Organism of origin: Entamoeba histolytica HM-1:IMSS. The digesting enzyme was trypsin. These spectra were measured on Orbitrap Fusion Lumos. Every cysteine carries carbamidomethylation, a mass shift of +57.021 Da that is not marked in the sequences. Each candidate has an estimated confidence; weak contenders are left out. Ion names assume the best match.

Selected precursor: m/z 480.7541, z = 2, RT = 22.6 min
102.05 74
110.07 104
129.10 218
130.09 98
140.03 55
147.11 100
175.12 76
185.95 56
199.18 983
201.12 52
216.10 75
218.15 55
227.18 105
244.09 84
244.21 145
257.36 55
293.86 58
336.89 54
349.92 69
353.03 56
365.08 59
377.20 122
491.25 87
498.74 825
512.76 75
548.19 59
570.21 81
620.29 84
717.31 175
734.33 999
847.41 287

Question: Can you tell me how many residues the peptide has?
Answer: It contains 8 residues.

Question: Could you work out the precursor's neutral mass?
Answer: 959.494 Da. Working: subtract the proton mass 1.00728 from the m/z, then multiply by 2.

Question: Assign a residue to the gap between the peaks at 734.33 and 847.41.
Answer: Observed 113.08, residue mass 113.08, matched to leucine or isoleucine (L/I).

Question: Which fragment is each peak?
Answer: y1+ +K = 147.11 | y3+ +TE = 377.20 | y4+ +N = 491.25 | y5+ +E = 620.29 | y6+ +N = 734.33 | y7+ +I = 847.41 | b2+ +LI = 227.18 | y1-H2O+ = 129.10 | y1-NH3+ = 130.09 | y6-NH3+ = 717.31 | a2+ = 199.18 | int(NT) = 216.10 | int(NE) = 244.09 | immonium E = 102.05

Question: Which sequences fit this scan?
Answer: LINENTEK (0.99)

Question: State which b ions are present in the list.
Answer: b2.

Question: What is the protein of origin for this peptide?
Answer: Calponin-homology (CH) domain-containing protein (EHI_011660, B1N2H9), residues 404 to 411.

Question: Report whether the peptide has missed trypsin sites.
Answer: Zero missed sites.

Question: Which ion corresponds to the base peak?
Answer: m/z 734.33 is y6+: the last 6 residues (NENTEK), charge 1+.